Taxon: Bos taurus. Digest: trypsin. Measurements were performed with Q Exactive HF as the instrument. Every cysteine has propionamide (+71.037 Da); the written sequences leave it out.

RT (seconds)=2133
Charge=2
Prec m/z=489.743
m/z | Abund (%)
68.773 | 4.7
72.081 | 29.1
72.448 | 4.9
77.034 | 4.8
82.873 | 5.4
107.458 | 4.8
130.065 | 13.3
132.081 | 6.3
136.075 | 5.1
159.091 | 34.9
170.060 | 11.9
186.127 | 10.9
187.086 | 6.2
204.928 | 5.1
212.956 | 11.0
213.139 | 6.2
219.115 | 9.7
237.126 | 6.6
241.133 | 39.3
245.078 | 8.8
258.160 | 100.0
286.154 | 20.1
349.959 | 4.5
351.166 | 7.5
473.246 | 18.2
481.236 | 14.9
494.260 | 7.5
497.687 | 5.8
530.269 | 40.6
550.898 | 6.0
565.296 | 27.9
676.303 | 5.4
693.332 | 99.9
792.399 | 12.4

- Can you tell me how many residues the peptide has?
  Number of residues: 9.

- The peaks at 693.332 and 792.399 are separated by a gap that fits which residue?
  A gap of 99.067 fits valine (V), residue mass 99.068.

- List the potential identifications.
    WVYGPGGSR	99%

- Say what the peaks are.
  immonium V at 72.081, immonium Y at 136.075, immonium W at 159.091, y5^2 at 237.126, a2 at 258.160, b2 at 286.154, y5 at 473.246, y6 at 530.269, y7-17 at 676.303, y7 at 693.332, y8 at 792.399

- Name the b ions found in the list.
  b2.

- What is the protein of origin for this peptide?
  Dynactin subunit 3 (DCTN3, Q0P5A1), residues 20 to 28.

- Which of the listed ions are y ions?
  y5, y6, y7 and y8.